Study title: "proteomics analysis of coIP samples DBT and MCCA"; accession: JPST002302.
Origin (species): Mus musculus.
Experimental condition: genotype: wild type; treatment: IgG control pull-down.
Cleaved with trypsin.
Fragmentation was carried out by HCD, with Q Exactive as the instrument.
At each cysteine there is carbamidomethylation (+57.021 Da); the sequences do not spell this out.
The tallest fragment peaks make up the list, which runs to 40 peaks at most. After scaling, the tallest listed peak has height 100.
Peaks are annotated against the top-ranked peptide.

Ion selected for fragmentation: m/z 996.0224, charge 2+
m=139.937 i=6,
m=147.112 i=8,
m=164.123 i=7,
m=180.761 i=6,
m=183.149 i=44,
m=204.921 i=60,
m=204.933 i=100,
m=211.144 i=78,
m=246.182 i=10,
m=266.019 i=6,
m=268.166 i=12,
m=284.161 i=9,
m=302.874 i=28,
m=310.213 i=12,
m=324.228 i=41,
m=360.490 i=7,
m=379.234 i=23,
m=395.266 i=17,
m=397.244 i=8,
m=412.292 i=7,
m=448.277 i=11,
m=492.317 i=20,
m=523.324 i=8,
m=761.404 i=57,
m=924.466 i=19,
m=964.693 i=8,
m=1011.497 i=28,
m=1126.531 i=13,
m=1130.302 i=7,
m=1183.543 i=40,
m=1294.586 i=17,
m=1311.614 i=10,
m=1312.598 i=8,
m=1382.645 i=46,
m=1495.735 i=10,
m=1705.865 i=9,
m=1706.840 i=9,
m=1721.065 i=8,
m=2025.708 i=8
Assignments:
147.112 → y1
246.182 → y2
268.166 → b3-H2O
284.161 → SVP internal
310.213 → VPL internal
324.228 → PLI internal
395.266 → PLIA internal
397.244 → SVPL internal
448.277 → y4
523.324 → PLIAQ internal
761.404 → y7
924.466 → y8
1011.497 → y9
1126.531 → y10
1183.543 → y11
1294.586 → y12-NH3
1311.614 → y12
1382.645 → y13
1495.735 → y14
1705.865 → y16
Possible identities: {"VSVPLIAQGN(deam)SYPSETTVK": "99%"}
Molecular formula: C88H143N21O31 | Monoisotopic mass: 1990.0259 Da | Mass error: +2.2 ppm | Intensity explained: 47% | Bonds covered: 12 of 18 | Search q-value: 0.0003 | From protein: Laminin subunit gamma-1 (Lamc1, P02468) | Residues: 602-620 | Measured neutral mass: 1990.030 Da